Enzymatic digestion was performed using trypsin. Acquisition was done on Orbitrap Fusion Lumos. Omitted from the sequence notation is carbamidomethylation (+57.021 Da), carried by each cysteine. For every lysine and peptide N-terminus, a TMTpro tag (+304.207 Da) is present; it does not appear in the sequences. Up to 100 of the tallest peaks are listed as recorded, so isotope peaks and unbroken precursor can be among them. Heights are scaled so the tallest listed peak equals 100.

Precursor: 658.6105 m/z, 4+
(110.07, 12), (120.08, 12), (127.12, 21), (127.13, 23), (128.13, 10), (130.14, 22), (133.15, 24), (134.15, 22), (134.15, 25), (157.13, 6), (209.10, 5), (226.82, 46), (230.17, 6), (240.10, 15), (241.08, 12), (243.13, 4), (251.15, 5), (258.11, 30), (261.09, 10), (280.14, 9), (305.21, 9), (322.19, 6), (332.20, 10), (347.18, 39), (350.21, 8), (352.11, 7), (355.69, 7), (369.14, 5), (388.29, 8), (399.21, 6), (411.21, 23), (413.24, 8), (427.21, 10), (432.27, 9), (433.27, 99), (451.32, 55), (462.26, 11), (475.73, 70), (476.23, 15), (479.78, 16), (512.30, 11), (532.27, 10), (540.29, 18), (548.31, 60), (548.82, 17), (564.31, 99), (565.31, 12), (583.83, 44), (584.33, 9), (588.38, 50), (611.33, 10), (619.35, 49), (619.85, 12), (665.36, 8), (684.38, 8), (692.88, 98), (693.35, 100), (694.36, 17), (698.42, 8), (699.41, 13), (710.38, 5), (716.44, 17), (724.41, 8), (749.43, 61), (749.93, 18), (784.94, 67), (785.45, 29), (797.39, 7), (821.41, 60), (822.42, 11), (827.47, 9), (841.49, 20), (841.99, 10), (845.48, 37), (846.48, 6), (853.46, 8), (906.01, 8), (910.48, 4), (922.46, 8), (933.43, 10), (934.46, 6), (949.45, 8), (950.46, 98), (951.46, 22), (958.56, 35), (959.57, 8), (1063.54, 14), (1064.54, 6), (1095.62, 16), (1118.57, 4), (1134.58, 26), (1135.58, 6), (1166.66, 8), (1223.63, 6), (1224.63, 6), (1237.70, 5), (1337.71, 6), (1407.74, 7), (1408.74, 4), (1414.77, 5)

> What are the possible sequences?
QMEQELAIFAAHLEQHK
Probability: 99%

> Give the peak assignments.
- 110.07: imm(H)
- 120.08: imm(F)
- 127.12: reporter
- 127.13: reporter
- 128.13: reporter
- 130.14: reporter
- 133.15: reporter
- 134.15: reporter
- 134.15: reporter
- 209.10: internal AH
- 240.10: internal EQ-H2O
- 243.13: internal EL
- 251.15: internal HL
- 258.11: internal EQ
- 261.09: internal ME
- 280.14: internal AAH
- 305.21: tag ion
- 322.19: internal AHL
- 332.20: internal AIF
- 350.21: y3-NH3^2
- 413.24: y8^3
- 427.21: internal FAAH
- 433.27: b1
- 451.32: y1
- 462.26: y9^3
- 479.78: y5^2
- 548.31: y6^2
- 548.82: y6^2 M+1
- 564.31: b2
- 565.31: b2 M+1
- 583.83: y7^2
- 584.33: y7^2 M+1
- 588.38: y2
- 619.35: y8^2
- 619.85: y8^2 M+1
- 665.36: a3
- 684.38: y9-NH3^2
- 692.88: y9^2
- 693.35: b3
- 694.36: b3 M+1
- 698.42: y3-H2O
- 699.41: y3-NH3
- 716.44: y3
- 749.43: y10^2
- 749.93: y10^2 M+1
- 784.94: y11^2
- 785.45: y11^2 M+1
- 821.41: b4
- 822.42: b4 M+1
- 827.47: y4-H2O
- 841.49: y12^2
- 841.99: y12^2 M+1
- 845.48: y4
- 846.48: y4 M+1
- 906.01: y13^2
- 922.46: a5
- 933.43: b5-NH3
- 950.46: b5
- 951.46: b5 M+1
- 958.56: y5
- 959.57: y5 M+1
- 1063.54: b6
- 1064.54: b6 M+1
- 1095.62: y6
- 1134.58: b7
- 1135.58: b7 M+1
- 1166.66: y7
- 1237.70: y8

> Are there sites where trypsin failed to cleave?
No missed sites.

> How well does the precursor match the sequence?
The expected m/z is 658.6107, making the error -0.3 ppm.